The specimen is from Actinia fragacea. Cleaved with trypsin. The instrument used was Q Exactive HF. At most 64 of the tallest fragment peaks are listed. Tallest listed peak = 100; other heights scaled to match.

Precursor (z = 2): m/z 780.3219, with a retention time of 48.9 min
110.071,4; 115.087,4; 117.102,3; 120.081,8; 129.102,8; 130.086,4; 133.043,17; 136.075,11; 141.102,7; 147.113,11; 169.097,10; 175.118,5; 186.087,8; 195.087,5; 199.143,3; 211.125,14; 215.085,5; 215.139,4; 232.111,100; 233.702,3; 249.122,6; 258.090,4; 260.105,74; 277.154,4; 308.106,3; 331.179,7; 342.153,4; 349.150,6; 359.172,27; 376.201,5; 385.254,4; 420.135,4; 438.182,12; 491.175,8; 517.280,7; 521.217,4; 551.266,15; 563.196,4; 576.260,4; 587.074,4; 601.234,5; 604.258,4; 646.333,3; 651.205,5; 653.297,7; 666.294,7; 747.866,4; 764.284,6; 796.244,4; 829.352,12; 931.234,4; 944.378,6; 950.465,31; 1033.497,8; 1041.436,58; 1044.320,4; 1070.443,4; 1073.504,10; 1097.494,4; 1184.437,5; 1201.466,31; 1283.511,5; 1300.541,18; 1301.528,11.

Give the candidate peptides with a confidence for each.
1. C(cam)VVC(cam)PDYDLC(cam)MK (prob. 0.99)

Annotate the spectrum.
y(1)-H2O 129.102, y(1)-NH3 130.086, a(1) 133.043, imm Y 136.075, y(1) 147.113, int VV 199.143, a(2) 232.111, int C(cam)P 258.090, b(2) 260.105, a(3) 331.179, b(3) 359.172, y(3) 438.182, int PDYD 491.175, y(8)++ 521.217, y(4) 551.266, y(9)++ 601.234, int PDYDL 604.258, y(5) 666.294, int PDYDLC(cam) 764.284, y(6) 829.352, y(7) 944.378, y(8) 1041.436, y(9)-NH3 1184.437, y(9) 1201.466, y(10)-NH3 1283.511, y(10) 1300.541

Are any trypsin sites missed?
No missed sites.

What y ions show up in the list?
y1, y3, y4, y5, y6, y7, y8, y9 and y10.

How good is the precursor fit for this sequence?
By calculation the m/z is 780.3217, which means an error of +0.3 ppm.